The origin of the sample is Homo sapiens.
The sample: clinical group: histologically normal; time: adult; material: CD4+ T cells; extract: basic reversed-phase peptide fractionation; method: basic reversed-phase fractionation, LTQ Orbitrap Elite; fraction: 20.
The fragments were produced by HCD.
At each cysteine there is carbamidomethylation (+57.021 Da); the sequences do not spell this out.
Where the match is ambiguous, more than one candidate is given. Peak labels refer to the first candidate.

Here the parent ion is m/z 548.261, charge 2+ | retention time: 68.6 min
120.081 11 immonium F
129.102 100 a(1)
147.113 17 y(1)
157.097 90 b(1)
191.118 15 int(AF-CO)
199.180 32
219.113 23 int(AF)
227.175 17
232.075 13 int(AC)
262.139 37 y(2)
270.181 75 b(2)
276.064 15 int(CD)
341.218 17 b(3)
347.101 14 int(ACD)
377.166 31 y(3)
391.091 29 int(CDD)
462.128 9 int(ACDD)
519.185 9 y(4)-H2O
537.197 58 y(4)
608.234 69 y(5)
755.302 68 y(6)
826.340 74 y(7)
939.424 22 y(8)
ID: [Carbamyl]-LLAFACDDK
Confidence: 0.99
Mods: carbamylation on the N-terminus
Formula: C47H74N12O16S
Explained intensity: 94%
Backbone bonds with an ion: 8 of 8
Species: Homo sapiens
Measured neutral mass: 1094.507 Da